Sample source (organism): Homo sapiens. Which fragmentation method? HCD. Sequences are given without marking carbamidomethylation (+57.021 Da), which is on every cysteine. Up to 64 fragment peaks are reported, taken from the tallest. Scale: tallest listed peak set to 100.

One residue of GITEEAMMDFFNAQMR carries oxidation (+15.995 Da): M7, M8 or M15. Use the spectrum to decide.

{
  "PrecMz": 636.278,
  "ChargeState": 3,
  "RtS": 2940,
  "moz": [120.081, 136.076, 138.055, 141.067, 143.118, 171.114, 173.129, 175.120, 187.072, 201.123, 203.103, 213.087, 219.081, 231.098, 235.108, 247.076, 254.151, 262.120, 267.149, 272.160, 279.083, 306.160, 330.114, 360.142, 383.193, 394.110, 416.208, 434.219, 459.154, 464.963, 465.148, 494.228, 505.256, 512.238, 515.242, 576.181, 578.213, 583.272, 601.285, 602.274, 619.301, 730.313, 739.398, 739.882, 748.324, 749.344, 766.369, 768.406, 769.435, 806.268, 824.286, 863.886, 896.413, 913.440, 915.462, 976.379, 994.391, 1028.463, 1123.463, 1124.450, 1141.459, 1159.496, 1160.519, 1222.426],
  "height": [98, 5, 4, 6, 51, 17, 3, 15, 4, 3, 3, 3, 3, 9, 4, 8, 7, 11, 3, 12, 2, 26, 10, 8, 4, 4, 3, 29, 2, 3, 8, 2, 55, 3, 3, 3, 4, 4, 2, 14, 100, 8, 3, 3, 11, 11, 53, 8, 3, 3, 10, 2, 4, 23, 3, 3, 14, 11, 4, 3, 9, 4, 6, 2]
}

b7 at 748.324 and y9 at 1159.496: consistent with M7, not with M8. ion(s): y4 at 505.256, y5 at 619.301 and y6 at 766.369 | fits: M7 | does not fit: M15. The modification is placed on M7, which gives GITEEAM(ox)MDFFNAQMR.

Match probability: 0.99
Assignments: [(619.301, "y5"), (120.081, "imm(F)"), (505.256, "y4"), (766.369, "y6"), (143.118, "a2"), (434.219, "y3"), (306.160, "y2"), (913.440, "y7"), (171.114, "b2"), (175.120, "y1"), (602.274, "y5-NH3"), (994.391, "b9"), (272.160, "b3"), (1028.463, "y8"), (749.344, "y6-NH3"), (748.324, "b7"), (262.120, "int. FN"), (231.098, "int. TE"), (1141.459, "b10"), (247.076, "int. MD"), (730.313, "b7-H2O"), (465.148, "int. AM(ox)MD"), (360.142, "int. TEE"), (254.151, "b3-H2O"), (394.110, "int. M(ox)MD"), (383.193, "b4-H2O"), (896.413, "y7-NH3"), (1159.496, "y9"), (583.272, "b6-H2O"), (219.081, "int. AM(ox)"), (976.379, "b9-H2O"), (213.087, "int. TE-H2O"), (512.238, "b5-H2O"), (416.208, "y3-H2O"), (203.103, "int. TE-CO"), (601.285, "b6"), (279.083, "int. M(ox)M")]